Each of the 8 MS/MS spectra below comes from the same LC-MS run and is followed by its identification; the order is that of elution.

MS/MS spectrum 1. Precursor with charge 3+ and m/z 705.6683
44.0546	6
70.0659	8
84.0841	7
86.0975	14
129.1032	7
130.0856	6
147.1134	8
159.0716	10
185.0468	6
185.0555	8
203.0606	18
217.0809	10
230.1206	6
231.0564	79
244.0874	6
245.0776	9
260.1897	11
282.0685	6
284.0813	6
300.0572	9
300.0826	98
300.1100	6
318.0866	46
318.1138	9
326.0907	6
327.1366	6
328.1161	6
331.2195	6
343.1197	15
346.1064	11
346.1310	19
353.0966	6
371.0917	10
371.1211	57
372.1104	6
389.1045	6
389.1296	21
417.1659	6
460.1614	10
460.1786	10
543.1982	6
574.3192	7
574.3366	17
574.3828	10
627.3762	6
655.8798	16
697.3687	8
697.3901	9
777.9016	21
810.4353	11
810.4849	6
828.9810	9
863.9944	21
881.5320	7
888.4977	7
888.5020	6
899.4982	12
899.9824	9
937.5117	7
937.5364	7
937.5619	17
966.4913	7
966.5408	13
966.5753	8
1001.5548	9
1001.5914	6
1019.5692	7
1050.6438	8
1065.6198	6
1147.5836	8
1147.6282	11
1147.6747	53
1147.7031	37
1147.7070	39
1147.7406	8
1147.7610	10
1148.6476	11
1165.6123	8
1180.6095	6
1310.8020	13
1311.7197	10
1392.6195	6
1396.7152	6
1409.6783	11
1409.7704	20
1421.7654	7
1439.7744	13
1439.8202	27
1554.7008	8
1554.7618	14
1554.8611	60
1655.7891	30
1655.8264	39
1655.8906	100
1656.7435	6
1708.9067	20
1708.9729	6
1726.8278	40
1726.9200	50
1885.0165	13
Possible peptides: {"DDSAATDEYPLGPRPAQALK": 0.99}
PTMs: none
Molecular formula: C91H143N25O33
Precursor mass error: -21.2 ppm
Taxon: Limosilactobacillus reuteri
Peak assignments: y15 = 1655.8906, b3-H2O = 300.0826, b2 = 231.0564, y14 = 1554.8611, b4-H2O = 371.1211, y16 = 1726.9200, b3 = 318.0866, y11 = 1147.7031, y13 = 1439.8202, b4 = 389.1296, y14++ = 777.9016, y16-H2O = 1708.9067, internal-TDE = 346.1310, a2 = 203.0606, y9 = 937.5619, y11++ = 574.3366, y12++ = 655.8798, immonium L/I = 86.0975, y12 = 1310.8020, y18 = 1885.0165, y17++ = 899.4982, y2 = 260.1897, b5 = 460.1614, internal-TD = 217.0809, internal-DE = 245.0776, immonium P = 70.0659, y10 = 1050.6438, y1 = 147.1134, y1-H2O = 129.1032, y13-H2O = 1421.7654, internal-ATDE = 417.1659, b16 = 1656.7435, internal-TDE-H2O = 328.1161, b6-H2O = 543.1982, y6 = 627.3762, y1-NH3 = 130.0856

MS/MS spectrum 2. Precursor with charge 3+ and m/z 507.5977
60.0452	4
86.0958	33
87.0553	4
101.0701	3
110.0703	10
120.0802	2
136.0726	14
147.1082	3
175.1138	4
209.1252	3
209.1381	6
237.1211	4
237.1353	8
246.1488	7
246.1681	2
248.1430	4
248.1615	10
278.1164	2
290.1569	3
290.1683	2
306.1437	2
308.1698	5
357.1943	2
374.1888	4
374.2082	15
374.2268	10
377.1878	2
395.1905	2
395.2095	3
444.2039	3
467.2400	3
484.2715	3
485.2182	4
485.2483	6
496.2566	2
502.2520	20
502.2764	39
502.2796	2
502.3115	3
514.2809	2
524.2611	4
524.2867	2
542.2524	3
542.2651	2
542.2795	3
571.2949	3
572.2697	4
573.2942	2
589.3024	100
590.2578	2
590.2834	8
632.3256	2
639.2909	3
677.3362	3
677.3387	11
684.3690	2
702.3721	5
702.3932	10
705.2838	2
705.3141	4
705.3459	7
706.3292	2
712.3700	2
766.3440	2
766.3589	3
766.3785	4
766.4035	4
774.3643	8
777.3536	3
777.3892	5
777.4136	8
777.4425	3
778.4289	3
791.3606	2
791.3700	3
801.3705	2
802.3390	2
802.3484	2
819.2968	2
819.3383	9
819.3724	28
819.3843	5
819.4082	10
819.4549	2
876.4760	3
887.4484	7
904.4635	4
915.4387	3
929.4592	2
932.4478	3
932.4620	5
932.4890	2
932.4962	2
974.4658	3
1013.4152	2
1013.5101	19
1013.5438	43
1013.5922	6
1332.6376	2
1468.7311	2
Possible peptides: {"GIHSFYNLSQQAR": 0.99}
PTMs: none
Molecular formula: C67H101N21O20
Precursor mass error: +11.9 ppm
Taxon: Limosilactobacillus reuteri
Peak assignments: y5 = 589.3024, y4 = 502.2764, immonium L/I = 86.0958, y3 = 374.2082, a6 = 677.3387, y6 = 702.3932, immonium H = 110.0703, b6 = 705.3459, y2 = 246.1488, y4-NH3 = 485.2483, b3 = 308.1698, b8 = 932.4620, b7 = 819.3843, b5-H2O = 524.2611, immonium N = 87.0553, a8 = 904.4635, immonium S = 60.0452, y1 = 175.1138, y5-NH3 = 572.2697, y5-H2O = 571.2949, b3-H2O = 290.1569, b4 = 395.2095, b8-NH3 = 915.4387, immonium Q = 101.0701, a7 = 791.3700, b7-NH3 = 802.3484, y6-H2O = 684.3690, immonium F = 120.0802, b5 = 542.2651, internal-YN = 278.1164, b4-H2O = 377.1878, b7-H2O = 801.3705, a5 = 514.2809, y3-NH3 = 357.1943, y11-H2O = 1332.6376

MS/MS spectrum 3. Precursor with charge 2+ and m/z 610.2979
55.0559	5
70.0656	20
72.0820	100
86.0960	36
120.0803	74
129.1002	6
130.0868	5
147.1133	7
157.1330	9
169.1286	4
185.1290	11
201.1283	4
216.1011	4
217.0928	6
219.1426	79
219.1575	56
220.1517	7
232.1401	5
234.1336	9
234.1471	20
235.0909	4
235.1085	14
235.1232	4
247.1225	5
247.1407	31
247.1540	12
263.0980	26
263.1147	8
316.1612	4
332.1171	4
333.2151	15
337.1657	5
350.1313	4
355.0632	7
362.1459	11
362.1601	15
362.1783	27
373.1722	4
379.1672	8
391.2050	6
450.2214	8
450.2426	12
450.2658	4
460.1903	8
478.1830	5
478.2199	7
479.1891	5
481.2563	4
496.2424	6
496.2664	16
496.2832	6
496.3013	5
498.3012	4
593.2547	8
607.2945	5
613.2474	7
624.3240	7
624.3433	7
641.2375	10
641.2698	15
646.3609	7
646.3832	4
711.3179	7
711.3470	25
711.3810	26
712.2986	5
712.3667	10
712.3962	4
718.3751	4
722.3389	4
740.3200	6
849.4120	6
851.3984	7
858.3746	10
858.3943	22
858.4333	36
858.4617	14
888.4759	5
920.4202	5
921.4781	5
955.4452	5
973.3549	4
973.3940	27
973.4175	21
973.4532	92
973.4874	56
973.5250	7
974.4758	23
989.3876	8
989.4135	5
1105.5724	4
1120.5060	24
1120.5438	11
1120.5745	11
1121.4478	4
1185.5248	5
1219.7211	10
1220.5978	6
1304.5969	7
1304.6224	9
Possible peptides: {"VFDFSQYVSK": 0.99}
PTMs: none
Molecular formula: C58H82N12O17
Precursor mass error: -8.9 ppm
Taxon: Limosilactobacillus reuteri
Peak assignments: immonium V = 72.0820, y8 = 973.4532, a2 = 219.1426, immonium F = 120.0803, y7 = 858.4333, b2 = 247.1407, b3 = 362.1783, y6 = 711.3810, y2 = 234.1471, y3 = 333.2151, y9 = 1120.5438, internal-SQY = 379.1672, y8-H2O++ = 478.2199, y1 = 147.1133, y5 = 624.3433, y4 = 496.2832, internal-QYV = 391.2050, y1-H2O = 129.1002, y5-NH3 = 607.2945, y8-H2O = 955.4452, y1-NH3 = 130.0868, y6 isotope = 712.3962

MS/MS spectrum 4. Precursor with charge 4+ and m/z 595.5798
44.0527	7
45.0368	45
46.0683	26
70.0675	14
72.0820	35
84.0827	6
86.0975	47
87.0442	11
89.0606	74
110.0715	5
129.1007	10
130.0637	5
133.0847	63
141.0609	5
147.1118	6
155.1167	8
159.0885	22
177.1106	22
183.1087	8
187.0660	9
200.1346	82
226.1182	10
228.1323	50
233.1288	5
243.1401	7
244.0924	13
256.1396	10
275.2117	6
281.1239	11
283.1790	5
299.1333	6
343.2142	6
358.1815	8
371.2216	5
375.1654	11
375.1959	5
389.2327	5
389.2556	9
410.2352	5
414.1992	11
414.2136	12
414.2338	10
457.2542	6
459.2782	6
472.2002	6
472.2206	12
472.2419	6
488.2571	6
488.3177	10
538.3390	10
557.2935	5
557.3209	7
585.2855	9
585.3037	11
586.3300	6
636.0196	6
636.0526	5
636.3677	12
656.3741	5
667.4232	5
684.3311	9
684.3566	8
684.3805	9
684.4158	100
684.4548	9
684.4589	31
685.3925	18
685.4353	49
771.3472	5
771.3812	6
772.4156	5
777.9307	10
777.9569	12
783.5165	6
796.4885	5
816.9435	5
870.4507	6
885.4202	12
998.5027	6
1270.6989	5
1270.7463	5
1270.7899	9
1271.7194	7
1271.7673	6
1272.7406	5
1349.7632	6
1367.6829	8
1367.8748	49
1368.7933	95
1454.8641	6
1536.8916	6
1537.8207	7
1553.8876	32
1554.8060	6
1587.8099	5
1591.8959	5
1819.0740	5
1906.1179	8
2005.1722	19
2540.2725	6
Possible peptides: {"ADGMVSGAVHSTGATVRPALQIIK": 0.90}
PTMs: none
Molecular formula: C102H175N31O32S
Precursor mass error: +6.7 ppm
Taxon: Limosilactobacillus reuteri
Peak assignments: y13++ = 684.4158, y6 = 685.4353, y13 = 1367.8748, immonium L/I = 86.0975, immonium V = 72.0820, y20 = 2005.1722, immonium P = 70.0675, b3 = 244.0924, internal-GMVS = 375.1654, y1-H2O = 129.1007, b2 = 187.0660, y19 = 1906.1179, immonium K-NH3 = 84.0827, y1 = 147.1118, y14 = 1454.8641, y19+++ = 636.0196, y18 = 1819.0740, internal-PALQ = 410.2352, y15++ = 796.4885, y15 = 1591.8959, immonium H = 110.0715
Probable second peptide in the scan: NIWPPYNLVPVVNKK/3 at m/z 594.34, with b2 = 228.1323, y2 = 275.2117, y3 = 389.2556, b3 = 414.2136, y4 = 488.3177, b6 = 771.3812, y7 = 783.5165, b7 = 885.4202, b8 = 998.5027, y11 = 1270.7463, y13 = 1553.8876

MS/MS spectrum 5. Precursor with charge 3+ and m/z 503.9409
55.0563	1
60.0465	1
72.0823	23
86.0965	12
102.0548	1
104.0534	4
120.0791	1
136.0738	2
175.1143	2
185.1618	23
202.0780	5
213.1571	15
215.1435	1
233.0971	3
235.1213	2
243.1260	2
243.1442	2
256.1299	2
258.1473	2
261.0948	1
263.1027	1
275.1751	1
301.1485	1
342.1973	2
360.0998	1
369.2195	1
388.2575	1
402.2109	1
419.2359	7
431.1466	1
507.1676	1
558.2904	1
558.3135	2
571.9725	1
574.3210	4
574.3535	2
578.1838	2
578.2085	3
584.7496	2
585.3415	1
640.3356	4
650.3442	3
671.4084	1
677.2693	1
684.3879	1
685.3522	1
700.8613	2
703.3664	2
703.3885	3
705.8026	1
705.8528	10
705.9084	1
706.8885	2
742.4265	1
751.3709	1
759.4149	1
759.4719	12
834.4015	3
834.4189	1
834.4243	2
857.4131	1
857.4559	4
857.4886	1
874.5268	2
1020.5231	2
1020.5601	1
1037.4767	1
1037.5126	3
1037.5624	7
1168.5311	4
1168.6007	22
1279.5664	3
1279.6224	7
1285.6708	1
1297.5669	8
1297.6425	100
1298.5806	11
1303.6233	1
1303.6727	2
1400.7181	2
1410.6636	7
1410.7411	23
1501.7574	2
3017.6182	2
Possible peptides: {"VLEMYDALRPFR": 0.99}
PTMs: none
Molecular formula: C69H108N18O18S
Precursor mass error: +13.2 ppm
Taxon: Limosilactobacillus reuteri
Peak assignments: y10 = 1297.6425, immonium V = 72.0823, a2 = 185.1618, y11 = 1410.7411, y9 = 1168.6007, b2 = 213.1571, immonium L/I = 86.0965, y6 = 759.4719, y11++ = 705.8528, y8 = 1037.5624, y10-H2O = 1279.6224, y3 = 419.2359, immonium M = 104.0534, y10-H2O++ = 640.3356, y7-NH3 = 857.4559, internal-EM-CO = 233.0971, y8-NH3 = 1020.5231, y4-NH3 = 558.3135, y1 = 175.1143, b3 = 342.1973, immonium Y = 136.0738, immonium E = 102.0548, internal-EM = 261.0948, y6-NH3 = 742.4265, immonium F = 120.0791, y5-NH3 = 671.4084, y3-NH3 = 402.2109

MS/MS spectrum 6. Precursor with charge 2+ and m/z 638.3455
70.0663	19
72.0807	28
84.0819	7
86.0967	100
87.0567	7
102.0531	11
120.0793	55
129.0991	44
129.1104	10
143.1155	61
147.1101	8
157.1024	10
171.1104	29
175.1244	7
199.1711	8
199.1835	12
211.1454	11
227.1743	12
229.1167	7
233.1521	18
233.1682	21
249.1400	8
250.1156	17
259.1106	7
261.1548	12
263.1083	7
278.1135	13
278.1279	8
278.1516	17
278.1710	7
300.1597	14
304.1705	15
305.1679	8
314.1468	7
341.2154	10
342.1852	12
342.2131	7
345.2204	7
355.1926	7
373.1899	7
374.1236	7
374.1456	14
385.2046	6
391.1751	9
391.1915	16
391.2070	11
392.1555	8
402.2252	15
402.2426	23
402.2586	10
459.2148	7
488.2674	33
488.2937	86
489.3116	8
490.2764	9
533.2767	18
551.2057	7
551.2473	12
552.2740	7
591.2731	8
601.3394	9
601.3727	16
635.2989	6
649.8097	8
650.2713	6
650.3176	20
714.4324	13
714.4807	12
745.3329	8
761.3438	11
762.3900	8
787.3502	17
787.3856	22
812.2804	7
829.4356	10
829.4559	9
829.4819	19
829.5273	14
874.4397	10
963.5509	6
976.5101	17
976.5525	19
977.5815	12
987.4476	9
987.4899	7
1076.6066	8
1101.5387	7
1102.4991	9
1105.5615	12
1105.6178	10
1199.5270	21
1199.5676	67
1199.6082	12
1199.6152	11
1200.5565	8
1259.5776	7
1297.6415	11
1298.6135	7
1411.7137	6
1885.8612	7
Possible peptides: {"GIEFDLLPLMK": 0.99}
PTMs: none
Molecular formula: C60H98N12O16S
Precursor mass error: -14.1 ppm
Taxon: Limosilactobacillus reuteri
Peak assignments: immonium L/I = 86.0967, y4 = 488.2937, a2 = 143.1155, immonium F = 120.0793, y1-H2O = 129.0991, b2 = 171.1104, immonium P = 70.0663, y8 = 976.5525, y7 = 829.4819, y2 = 278.1516, y5 = 601.3727, b3 = 300.1597, internal-PLM = 342.1852, y6 = 714.4807, immonium E = 102.0531, y9 = 1105.6178, y10-NH3++ = 601.3394, y1 = 147.1101, immonium K-NH3 = 84.0819

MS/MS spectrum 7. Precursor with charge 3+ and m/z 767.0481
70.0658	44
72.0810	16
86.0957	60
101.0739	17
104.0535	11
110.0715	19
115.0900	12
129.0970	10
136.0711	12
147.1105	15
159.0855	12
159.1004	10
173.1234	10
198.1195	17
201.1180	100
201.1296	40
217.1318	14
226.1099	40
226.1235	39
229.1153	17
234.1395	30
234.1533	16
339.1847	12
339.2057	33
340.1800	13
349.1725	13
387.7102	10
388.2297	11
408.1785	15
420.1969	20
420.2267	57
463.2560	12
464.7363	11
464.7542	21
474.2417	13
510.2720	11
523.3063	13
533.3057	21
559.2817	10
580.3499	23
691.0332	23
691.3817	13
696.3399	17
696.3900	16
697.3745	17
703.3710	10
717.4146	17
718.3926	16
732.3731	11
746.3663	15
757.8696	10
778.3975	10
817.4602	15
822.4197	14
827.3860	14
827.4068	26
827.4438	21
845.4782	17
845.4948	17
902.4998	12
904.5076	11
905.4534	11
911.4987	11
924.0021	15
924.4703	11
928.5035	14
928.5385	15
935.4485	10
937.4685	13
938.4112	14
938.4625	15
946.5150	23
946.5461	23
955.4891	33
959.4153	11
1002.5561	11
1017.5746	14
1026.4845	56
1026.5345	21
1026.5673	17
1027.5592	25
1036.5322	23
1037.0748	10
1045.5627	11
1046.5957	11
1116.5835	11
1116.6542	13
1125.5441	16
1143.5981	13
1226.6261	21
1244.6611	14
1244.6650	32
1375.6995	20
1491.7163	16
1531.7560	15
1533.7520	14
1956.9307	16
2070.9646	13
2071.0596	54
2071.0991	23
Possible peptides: {"DLPQLIQHGATVAQMYLWSK": 0.99}
PTMs: none
Molecular formula: C105H163N27O29S
Precursor mass error: -26.3 ppm
Taxon: Limosilactobacillus reuteri
Peak assignments: a2 = 201.1180, immonium L/I = 86.0957, y3 = 420.2267, y8 = 1026.4845, y18 = 2071.0596, immonium P = 70.0658, y7 = 955.4891, y2 = 234.1395, y6 = 827.4068, y18-NH3++ = 1027.5592, y18+++ = 691.0332, b8-NH3++ = 464.7542, y10 = 1226.6261, y4 = 533.3057, immonium H = 110.0715, b2 = 229.1153, y17-NH3 = 1956.9307, y9 = 1125.5441, immonium V = 72.0810, y5 = 696.3900, y13 = 1491.7163, y13++ = 746.3663, y1 = 147.1105, y7-NH3 = 938.4625, b8-NH3 = 928.5035, y5-NH3++ = 340.1800, y7-H2O = 937.4685, b9 = 1002.5561, immonium M = 104.0535

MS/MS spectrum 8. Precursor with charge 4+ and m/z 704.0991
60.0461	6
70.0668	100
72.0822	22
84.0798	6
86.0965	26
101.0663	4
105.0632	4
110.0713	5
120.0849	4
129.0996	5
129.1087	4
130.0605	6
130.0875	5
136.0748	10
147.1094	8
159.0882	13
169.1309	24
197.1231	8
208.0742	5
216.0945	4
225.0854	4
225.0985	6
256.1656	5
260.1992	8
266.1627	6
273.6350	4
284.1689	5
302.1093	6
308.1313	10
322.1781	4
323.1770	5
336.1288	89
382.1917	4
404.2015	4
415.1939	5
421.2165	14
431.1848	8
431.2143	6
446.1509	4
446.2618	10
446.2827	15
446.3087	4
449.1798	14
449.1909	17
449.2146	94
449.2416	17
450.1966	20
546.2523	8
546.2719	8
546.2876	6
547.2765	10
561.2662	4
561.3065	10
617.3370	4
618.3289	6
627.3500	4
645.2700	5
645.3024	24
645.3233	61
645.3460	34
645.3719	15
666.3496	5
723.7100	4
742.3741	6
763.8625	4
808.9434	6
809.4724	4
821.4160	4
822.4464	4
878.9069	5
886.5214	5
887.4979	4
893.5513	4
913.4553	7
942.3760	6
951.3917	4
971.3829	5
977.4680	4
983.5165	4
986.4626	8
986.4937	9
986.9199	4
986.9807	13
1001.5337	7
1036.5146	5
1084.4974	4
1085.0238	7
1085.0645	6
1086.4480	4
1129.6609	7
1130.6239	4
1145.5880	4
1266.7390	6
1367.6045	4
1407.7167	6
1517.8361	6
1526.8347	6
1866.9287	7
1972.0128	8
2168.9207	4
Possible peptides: {"AHQIPVPVSQDDMEHKDILVDWLK": 0.99}
PTMs: none
Molecular formula: C126H197N33O38S
Precursor mass error: -19.4 ppm
Peak assignments: immonium P = 70.0668, immonium L/I = 86.0965, immonium V = 72.0822, y3 = 446.2827, y16++ isotope = 986.9807, y4 = 561.3065, y2 = 260.1992, y16 = 1972.0128, y16++ = 986.4626, y1 = 147.1094, y9 = 1129.6609, y8 = 1001.5337, y15-H2O = 1866.9287, immonium S = 60.0461, y12 = 1526.8347, y10 = 1266.7390, immonium K-NH3 = 84.0798, immonium H = 110.0713, y1-H2O = 129.0996, internal-DWL = 415.1939, y14++ = 878.9069, y1-NH3 = 130.0875, y7 = 886.5214, y16-H2O++ = 977.4680, y18++ = 1084.4974, y5-NH3++ = 322.1781, internal-SQDD = 446.1509, y13++ = 821.4160

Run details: Enzyme: trypsin. Spectra were acquired on TripleTOF 5600.